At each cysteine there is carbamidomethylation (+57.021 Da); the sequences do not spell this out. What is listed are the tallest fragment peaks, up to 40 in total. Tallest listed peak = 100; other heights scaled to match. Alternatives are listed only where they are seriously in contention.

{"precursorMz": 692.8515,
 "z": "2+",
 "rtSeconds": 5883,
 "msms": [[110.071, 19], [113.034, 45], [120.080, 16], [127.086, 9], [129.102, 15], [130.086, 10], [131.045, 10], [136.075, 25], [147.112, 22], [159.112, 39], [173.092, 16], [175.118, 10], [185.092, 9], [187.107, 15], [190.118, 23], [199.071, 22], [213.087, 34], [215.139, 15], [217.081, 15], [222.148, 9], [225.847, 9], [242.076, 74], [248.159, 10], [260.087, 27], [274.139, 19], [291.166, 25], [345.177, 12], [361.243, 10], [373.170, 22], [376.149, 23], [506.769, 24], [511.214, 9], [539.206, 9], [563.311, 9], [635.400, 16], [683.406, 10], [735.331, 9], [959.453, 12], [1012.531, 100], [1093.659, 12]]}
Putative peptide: [Carbamyl]-SELPDYYLTIK (85%); or another sequence or form (15%)
Formula: C64H97N13O21; Monoisotopic mass: 1383.6922 Da; Error: -2.7 ppm; Share of listed intensity explained: 54%; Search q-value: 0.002; Precursor neutral mass: 1383.688 Da
Annotated peaks:
- 1012.531: y8
- 242.076: b2-H2O
- 213.087: internal-PD
- 260.087: b2
- 136.075: immonium Y
- 506.769: y8(2+)
- 376.149: internal-PDY
- 373.170: b3
- 147.112: y1
- 215.139: internal-LT
- 129.102: y1-H2O
- 345.177: a3
- 131.045: b1
- 130.086: y1-NH3
- 361.243: y3
- 185.092: internal-PD-CO
- 563.311: y9(2+)

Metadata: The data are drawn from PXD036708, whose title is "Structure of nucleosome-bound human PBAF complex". Organism: Homo sapiens. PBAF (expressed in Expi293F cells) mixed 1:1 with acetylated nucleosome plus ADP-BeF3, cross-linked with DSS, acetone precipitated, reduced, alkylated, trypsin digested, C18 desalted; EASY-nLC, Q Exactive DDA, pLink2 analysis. enzyme=trypsin. Instrument = Q Exactive; fragmentation = HCD.